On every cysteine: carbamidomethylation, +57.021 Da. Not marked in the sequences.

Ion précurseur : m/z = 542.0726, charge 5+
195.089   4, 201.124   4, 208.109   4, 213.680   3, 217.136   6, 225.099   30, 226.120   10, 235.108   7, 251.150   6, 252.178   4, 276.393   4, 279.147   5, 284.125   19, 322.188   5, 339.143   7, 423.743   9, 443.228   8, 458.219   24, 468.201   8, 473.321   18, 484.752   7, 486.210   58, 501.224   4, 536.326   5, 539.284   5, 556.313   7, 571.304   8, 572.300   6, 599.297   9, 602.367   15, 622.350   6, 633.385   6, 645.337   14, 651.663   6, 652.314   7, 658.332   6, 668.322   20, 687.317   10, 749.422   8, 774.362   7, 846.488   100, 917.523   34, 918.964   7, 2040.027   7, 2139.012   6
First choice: HSGGFLSSPADFSQENKAPFEAVKR
Assignment confidence: 0.90
Not ruled out: nothing close
Mods: none | Precursor mass error: +2.5 ppm | Intensity explained: 74% | Protein match: Lysine-specific demethylase 3B (KDM3B, Q7LBC6) | Protein positions: 772-796 | Protein's organism: Homo sapiens | Order taken from the database: H1-S2, A10-K17, A22-R25
Peak annotations: 201.124 = internal LS; 225.099 = b2+; 235.108 = internal FS; 284.125 = internal PAD; 339.143 = b4+; 423.743 = y7++; 443.228 = internal ENKA; 458.219 = a5+; 468.201 = b5-H2O+; 473.321 = y4+; 486.210 = b5+; 571.304 = a6+; 599.297 = b6+; 602.367 = y5+; 645.337 = y17+++; 668.322 = b7-H2O+; 749.422 = y6+; 846.488 = y7+; 917.523 = y8+; 918.964 = y16++

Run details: Sample source (organism): Homo sapiens. Recorded for this sample: material: cultured colon cancer cells; method: Q Exactive LC-MS/MS. Protease for the digest: trypsin. Fragmentation = HCD.